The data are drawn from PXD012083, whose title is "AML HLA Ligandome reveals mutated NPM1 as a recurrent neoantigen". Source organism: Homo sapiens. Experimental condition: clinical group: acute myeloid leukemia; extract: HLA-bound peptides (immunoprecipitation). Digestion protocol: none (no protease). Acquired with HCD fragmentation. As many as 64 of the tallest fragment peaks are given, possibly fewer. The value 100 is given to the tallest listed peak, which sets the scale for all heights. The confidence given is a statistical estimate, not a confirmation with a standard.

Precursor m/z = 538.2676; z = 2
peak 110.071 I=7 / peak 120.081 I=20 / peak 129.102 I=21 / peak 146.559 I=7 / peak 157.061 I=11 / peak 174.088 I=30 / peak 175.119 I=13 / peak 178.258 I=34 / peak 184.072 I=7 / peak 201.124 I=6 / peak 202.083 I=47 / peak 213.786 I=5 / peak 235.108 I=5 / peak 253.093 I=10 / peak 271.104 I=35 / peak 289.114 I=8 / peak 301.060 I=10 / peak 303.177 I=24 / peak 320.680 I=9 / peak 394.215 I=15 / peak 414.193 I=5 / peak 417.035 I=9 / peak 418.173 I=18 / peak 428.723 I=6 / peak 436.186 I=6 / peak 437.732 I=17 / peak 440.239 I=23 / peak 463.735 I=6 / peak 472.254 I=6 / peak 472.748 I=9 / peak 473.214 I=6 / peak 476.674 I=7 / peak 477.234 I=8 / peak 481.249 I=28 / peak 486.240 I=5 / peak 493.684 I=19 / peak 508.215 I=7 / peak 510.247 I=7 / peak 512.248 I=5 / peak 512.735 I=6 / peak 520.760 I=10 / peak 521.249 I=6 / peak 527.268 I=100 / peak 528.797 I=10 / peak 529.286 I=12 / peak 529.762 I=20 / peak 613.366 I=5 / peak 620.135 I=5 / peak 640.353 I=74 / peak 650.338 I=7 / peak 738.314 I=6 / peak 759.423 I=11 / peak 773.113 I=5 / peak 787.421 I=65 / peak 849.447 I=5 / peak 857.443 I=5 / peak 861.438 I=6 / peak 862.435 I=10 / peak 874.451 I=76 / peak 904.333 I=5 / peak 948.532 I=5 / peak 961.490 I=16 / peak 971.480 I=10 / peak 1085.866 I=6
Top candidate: NSSFISHQR
Conf.: firm
Other possibilities: none close
Modified residues: none
Chemical formula: C45H70N16O15
Precursor mass error: -0.0 ppm
Explained intensity: 66%
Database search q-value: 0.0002
From protein: Zinc finger protein 485 (ZNF485, Q8NCK3)
Protein positions: 142-150
Taxon: Homo sapiens
Precursor neutral mass: 1074.521 Da
Ions assigned: y4 at 527.268, y7 at 874.451, y5 at 640.353, y6 at 787.421, b2 at 202.083, b3-H2O at 271.104, a2 at 174.088, y8^2 at 481.249, y2 at 303.177, y3 at 440.239, Imm-F at 120.081, b4-H2O at 418.173, y7^2 at 437.732, y8 at 961.490, y6^2 at 394.215, y1 at 175.119, y5^2 at 320.680, b3 at 289.114, y4-NH3 at 510.247, Imm-H at 110.071, b2-H2O at 184.072, y7-H2O^2 at 428.723, int IS at 201.124, b4 at 436.186, int SF at 235.108